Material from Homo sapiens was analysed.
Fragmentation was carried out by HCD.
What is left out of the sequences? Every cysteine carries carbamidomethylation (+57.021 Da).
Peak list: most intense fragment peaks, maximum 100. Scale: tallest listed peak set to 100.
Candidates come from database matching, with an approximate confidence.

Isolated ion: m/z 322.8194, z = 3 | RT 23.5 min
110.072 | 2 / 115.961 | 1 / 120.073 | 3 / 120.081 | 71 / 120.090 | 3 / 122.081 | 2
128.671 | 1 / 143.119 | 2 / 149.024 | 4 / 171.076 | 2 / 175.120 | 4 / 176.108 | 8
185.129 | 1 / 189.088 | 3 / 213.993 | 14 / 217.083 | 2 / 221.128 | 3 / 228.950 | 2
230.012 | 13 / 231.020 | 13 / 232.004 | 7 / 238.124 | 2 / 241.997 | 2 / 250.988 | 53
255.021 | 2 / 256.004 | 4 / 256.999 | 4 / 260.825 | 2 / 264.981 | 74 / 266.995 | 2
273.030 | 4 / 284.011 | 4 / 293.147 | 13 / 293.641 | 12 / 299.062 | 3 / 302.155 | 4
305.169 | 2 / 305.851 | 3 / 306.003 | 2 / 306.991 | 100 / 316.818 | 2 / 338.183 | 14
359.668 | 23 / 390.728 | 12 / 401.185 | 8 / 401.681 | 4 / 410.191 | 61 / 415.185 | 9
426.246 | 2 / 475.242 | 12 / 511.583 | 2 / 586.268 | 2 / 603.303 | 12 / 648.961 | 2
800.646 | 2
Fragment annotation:
y1: 175.12
y2: 338.18
y3: 475.24
y3^2: 238.12
y4: 603.30
y4^2: 302.16
y5^2: 359.67
y6^2: 410.19
y4-NH3^2: 293.64
y6-H2O^2: 401.19
y6-NH3^2: 401.68
a2: 221.13
precursor-H2O^3: 316.82
H immonium: 110.07
F immonium: 120.08
Assignment: FTDQHYR
Confidence: 99%
Runners-up: nothing close
Elemental formula: C43H59N13O13; Calculated monoisotopic mass: 965.4355 Da; Precursor error: +0.9 ppm; Explained intensity: 38%; Bonds covered: 6 of 6; From protein: Glutathione peroxidase 7 (GPX7, Q96SL4); Protein positions: 59-65; Taxon: Homo sapiens; Measured neutral mass: 965.436 Da